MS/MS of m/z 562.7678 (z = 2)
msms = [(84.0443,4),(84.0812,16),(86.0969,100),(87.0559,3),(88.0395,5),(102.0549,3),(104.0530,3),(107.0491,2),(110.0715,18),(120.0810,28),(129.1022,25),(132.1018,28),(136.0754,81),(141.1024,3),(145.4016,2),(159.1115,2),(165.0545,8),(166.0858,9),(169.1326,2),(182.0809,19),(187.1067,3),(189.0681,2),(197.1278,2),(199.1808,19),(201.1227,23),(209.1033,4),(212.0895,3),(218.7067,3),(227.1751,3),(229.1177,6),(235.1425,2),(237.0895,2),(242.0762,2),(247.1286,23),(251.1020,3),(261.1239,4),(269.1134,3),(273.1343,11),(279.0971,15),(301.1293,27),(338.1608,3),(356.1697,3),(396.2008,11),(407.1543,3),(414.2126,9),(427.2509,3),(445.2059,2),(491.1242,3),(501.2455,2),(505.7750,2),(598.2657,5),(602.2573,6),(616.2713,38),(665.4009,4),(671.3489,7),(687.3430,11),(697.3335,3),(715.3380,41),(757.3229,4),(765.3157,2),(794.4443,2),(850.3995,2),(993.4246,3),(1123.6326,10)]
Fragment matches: 86.0969 immonium L/I | 136.0754 immonium Y | 715.3380 b_6 | 616.2713 b_5 | 132.1018 y_1 | 301.1293 b_2 | 201.1227 int IS | 247.1286 y_2 | 110.0715 immonium H | 279.0971 int YD | 273.1343 a_2 | 396.2008 b_3-H2O | 687.3430 a_6 | 414.2126 b_3 | 229.1177 y_2-H2O | 88.0395 immonium D | 598.2657 b_5-H2O | 251.1020 int YD-CO | 697.3335 b_6-H2O | 993.4246 b_8 | 501.2455 b_4
Best match: HYISDVYDI (prob. 99%)
Mods: none
Formula: C52H73N11O17
Monoisotopic mass: 1123.5186 Da
Bonds covered: 7 of 8
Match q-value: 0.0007
Source protein: Ubiquitin carboxyl-terminal hydrolase 37 (USP37, Q86T82)
Order not shown by the fragments: H1-Y2

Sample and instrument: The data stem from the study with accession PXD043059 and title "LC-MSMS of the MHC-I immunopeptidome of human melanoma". The sample material stems from Homo sapiens. Sample conditions: extract: MHC class I immunoprecipitated peptides. Note that the peptides were measured with no protease digestion. MS used: orbitrap.